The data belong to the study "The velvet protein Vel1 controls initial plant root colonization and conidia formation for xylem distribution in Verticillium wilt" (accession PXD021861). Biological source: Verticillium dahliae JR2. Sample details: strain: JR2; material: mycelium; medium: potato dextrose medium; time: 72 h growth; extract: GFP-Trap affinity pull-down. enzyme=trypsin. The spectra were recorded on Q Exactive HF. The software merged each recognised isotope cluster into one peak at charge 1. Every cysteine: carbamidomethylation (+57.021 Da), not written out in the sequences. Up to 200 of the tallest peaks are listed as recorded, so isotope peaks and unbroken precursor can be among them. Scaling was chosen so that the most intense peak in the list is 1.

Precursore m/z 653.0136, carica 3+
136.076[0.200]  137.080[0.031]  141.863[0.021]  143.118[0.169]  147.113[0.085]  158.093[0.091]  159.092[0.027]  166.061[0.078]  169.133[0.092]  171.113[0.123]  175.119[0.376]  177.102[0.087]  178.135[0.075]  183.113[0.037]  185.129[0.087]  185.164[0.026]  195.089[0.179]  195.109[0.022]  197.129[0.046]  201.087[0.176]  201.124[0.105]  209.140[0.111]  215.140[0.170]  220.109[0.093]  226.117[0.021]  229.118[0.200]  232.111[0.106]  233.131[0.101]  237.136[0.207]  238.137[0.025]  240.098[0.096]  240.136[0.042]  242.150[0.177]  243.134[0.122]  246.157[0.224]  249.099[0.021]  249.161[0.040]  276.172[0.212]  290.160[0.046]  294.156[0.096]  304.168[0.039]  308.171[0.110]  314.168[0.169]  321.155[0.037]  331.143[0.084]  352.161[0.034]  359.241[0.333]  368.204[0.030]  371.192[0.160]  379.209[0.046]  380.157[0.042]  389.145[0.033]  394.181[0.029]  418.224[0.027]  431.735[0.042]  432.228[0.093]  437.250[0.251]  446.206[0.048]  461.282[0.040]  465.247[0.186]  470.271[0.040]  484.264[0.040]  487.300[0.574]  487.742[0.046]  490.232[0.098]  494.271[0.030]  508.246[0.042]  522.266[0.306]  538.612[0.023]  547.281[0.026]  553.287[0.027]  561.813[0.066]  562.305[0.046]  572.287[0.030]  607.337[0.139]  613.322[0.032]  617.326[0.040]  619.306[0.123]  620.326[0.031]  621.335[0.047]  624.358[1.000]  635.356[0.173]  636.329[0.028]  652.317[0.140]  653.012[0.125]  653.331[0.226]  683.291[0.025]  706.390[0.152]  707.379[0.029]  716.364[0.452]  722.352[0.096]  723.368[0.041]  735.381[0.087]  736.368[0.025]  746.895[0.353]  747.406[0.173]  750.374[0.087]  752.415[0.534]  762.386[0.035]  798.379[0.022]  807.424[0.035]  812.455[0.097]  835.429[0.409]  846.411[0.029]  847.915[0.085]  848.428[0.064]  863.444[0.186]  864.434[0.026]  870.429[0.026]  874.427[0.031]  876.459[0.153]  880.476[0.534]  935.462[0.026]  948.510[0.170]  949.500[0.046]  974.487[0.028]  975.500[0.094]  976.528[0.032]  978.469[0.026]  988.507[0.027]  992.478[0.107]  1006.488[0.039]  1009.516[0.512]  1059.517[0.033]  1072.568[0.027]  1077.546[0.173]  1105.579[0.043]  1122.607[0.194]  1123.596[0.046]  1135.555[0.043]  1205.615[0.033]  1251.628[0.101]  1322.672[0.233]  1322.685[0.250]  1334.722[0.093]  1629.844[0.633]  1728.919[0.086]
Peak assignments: y1 +R = 175.119, y2 +A = 246.157, y3 +I = 359.241, y4 +Q = 487.300, y5 +H = 624.358, y6 +Q = 752.415, y7 +Q = 880.476, y8 +E = 1009.516, y9 +L = 1122.607, y9(2+) = 561.813, y10 +E = 1251.628, y11 +A = 1322.685, y13(2+) +GI = 746.895, y14 +H = 1629.844, y15 +V = 1728.919, b2 +LD = 229.118, b4 +VH = 465.247, b5 +G = 522.266, b6 +I = 635.356, b7 +A = 706.390, b8 +E = 835.429, b8(2+) = 418.224, b9 +L = 948.510, b10 +E = 1077.546, b11 +Q = 1205.615, y1-NH3 = 158.093, y4-NH3 = 470.271, y5-NH3 = 607.337, y5-NH3(2+) = 304.168, y6-NH3 = 735.381, y6-NH3(2+) = 368.204, y7-NH3 = 863.444, y7-NH3(2+) = 432.228, y8-NH3 = 992.478, y9-NH3 = 1105.579, y9-NH3(2+) = 553.287, y10-H2O(2+) = 617.326, a2 = 201.124, a4 = 437.250, a5 = 494.271, parent(3+) = 653.012, GI-CO internal = 143.118, GI internal = 171.113, IA internal = 185.129, HG internal = 195.089, AE internal = 201.087, VH-CO internal = 209.140, EL-CO internal = 215.140, VH internal = 237.136, QI internal = 242.150, EL internal = 243.134, VHG internal = 294.156, HGI internal = 308.171, DVH internal = 352.161, LEQ internal = 371.192, HQI internal = 379.209, QQH internal = 394.181, VH internal+i = 238.137
Potential peptides:
1) LDVHGIAELEQQHQIAR, very strong
Modified residues: none
Bond coverage: 15 of 16
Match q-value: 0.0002
Organism: Verticillium dahliae
Measured neutral mass: 1956.019 Da